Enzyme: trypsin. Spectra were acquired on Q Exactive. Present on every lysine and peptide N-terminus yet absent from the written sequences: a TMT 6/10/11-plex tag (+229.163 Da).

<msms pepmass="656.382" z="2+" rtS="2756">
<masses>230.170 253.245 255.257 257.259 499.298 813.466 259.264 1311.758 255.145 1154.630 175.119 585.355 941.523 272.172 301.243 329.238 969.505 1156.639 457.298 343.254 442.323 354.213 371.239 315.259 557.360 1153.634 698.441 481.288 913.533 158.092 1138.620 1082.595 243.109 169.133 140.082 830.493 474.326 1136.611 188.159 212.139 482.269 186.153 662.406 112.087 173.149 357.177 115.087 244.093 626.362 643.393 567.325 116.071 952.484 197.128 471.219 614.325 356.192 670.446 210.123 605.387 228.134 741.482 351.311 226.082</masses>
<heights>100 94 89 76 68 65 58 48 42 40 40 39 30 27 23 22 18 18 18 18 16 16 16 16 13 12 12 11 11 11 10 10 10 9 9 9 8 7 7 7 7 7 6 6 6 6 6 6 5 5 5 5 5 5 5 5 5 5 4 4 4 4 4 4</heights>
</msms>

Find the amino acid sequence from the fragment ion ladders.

The precursor's neutral mass is 1310.749 Da, given m/z 656.382 and charge 2+.

Reading the y ions from the C-terminus, with water plus a proton (19.018) as the start:
y1 175.119: +156.101 = R
y2 272.172: +97.053 = P
y3 371.239: +99.067 = V
y4 499.298: +128.059 = Q
y5 614.325: +115.027 = D
y(n) 969.505: +355.180 = an open gap
Subtract the last y ion from the whole peptide (MH+): 342.25 = L/I with the terminal +229.16

We read the b series from the N-terminus, starting from a proton (1.007):
b1 343.254: +342.247 = L/I with the terminal +229.16
b2 457.298: +114.044 = N
b3 585.355: +128.057 = Q
b4 698.441: +113.086 = L/I
b5 813.466: +115.025 = D
b6 941.523: +128.057 = Q
Beyond the last b ion, up to the whole peptide (MH+, less water): 352.22 = an open gap

The sequence assigned to this spectrum is LNQLDQVPR, and its computed mass is 1310.751 Da. The masses do not tell L from I, so that choice is not read from the ladders.

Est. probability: 99%
Peak assignments:
112.087: R-NH3 immonium
158.092: y1-NH3
175.119: y1
230.170: whole tag
255.145: y2-NH3
272.172: y2
315.259: a1
343.254: b1
354.213: y3-NH3
356.192: internal-NQL
357.177: internal-QLD
371.239: y3
457.298: b2
471.219: internal-NQLD
481.288: y4-H2O
482.269: y4-NH3
499.298: y4
557.360: a3
585.355: b3
614.325: y5
670.446: a4
698.441: b4
813.466: b5
913.533: a6
941.523: b6
952.484: y8-NH3
969.505: y8
1311.758: p